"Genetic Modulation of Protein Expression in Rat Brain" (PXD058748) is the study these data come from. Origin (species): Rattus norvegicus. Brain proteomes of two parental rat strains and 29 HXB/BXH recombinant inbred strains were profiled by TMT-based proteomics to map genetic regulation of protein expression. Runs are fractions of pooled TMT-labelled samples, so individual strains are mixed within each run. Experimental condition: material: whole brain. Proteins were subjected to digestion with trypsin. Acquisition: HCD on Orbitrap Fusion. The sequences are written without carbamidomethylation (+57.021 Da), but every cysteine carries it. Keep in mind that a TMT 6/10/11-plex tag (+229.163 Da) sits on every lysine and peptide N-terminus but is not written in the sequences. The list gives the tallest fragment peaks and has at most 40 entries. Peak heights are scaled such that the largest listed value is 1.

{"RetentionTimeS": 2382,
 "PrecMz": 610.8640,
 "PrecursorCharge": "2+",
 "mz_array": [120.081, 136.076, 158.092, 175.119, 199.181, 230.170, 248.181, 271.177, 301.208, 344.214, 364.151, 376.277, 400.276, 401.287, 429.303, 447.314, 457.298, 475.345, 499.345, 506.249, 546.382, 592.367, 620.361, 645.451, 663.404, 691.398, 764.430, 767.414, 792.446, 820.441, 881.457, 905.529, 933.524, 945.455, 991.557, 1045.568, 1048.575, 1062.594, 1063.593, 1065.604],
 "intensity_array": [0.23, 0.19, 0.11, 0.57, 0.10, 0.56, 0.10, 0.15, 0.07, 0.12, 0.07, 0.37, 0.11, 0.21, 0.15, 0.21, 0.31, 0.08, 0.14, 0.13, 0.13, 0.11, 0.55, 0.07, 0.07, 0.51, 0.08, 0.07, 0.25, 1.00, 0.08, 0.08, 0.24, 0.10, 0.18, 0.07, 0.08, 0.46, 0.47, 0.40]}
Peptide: GGLYAELIR
Posterior probability: 99%
Lower-ranked matches: nothing close
Theoretical neutral mass: 1219.7128 Da
Share of listed intensity explained: 60%
Backbone bonds with an ion: 7 of 8
Protein match: Mitochondrial potassium channel ATP-binding subunit (Abcb8, Q5RKI8)
Protein positions: 682-690
Species: Rattus norvegicus
Residues whose order the peaks leave open: G1-G2
Peak identities: 136.076 immonium Y; 158.092 y1-NH3; 175.119 y1; 230.170 tag ion; 271.177 y2-NH3; 344.214 b2; 364.151 YAE internal; 401.287 y3; 429.303 a3; 457.298 b3; 592.367 a4; 620.361 b4; 663.404 a5; 691.398 b5; 764.430 y6; 792.446 a6; 820.441 b6; 905.529 a7; 933.524 b7